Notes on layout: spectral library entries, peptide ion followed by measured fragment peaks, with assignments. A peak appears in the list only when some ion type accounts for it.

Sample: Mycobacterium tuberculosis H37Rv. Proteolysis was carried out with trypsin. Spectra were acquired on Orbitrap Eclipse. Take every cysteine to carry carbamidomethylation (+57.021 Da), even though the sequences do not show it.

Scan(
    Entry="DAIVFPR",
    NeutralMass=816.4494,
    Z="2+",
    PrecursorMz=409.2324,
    mz=[112.09, 120.08, 158.09, 159.08, 175.12, 185.16, 187.07, 213.16, 255.15, 272.17, 300.16, 419.24, 518.31, 631.40],
    height=[4, 11, 7, 32, 46, 13, 26, 5, 31, 23, 7, 49, 100, 27],
    label=["immonium R-NH3", "immonium F", "y1-NH3", "a2", "y1", "internal IV-CO", "b2", "internal IV", "y2-NH3", "y2", "b3", "y3", "y4", "y5"]
)
Match confidence: secure

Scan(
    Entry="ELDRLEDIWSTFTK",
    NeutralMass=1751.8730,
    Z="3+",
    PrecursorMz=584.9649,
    mz=[120.08, 129.10, 147.11, 159.09, 215.14, 227.07, 245.08, 248.16, 249.12, 376.69, 395.23, 583.31, 609.34, 738.37, 755.88, 756.39, 769.39, 853.41, 871.42, 966.49, 984.51, 997.49],
    height=[50, 76, 14, 51, 12, 9, 12, 22, 7, 18, 8, 64, 20, 15, 9, 17, 67, 100, 64, 29, 30, 10],
    label=["immonium F", "y1-H2O", "y1", "immonium W", "a2", "internal ED-H2O", "internal ED", "y2", "b4-NH3++", "y6-NH3++", "y3", "y5", "b5-H2O", "b6-H2O", "y12++", "b6", "y6", "b7-H2O", "b7", "b8-H2O", "b8", "y8"]
)
Match confidence: secure

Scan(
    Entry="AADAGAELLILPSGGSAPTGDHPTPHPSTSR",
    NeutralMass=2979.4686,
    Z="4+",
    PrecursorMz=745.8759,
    mz=[173.06, 175.12, 227.18, 258.11, 315.13, 368.16, 386.17, 439.20, 457.21, 490.25, 547.29, 558.78, 586.25, 648.31, 681.32, 686.00, 686.33, 699.33, 741.38, 743.86, 779.37, 781.40, 794.41, 812.42, 851.40, 879.91, 914.43, 914.93, 923.43, 923.93, 925.50, 962.95, 963.45, 971.96, 979.50, 1028.50, 1116.55],
    height=[9, 4, 4, 12, 5, 5, 5, 5, 7, 5, 14, 6, 6, 40, 5, 8, 14, 19, 5, 30, 7, 13, 7, 29, 8, 21, 4, 6, 28, 37, 18, 13, 18, 100, 19, 14, 12],
    label=["internal GD", "y1", "internal LL", "b3", "internal ADAG", "b5-H2O", "b5", "b6-H2O", "b6", "y9++", "y5", "y10++", "b7", "y20+++", "b8-H2O", "y21+++", "y21+++ isotope", "b8", "p-H2O++++", "y14++", "y15++", "y7", "b9-H2O", "b9", "y17++", "y18++", "y19-H2O++", "y19-H2O++ isotope", "y19++", "y19++ isotope", "b10", "y20-H2O++", "y20-NH3++", "y20++", "y9", "y21++", "y10"]
)
Match confidence: secure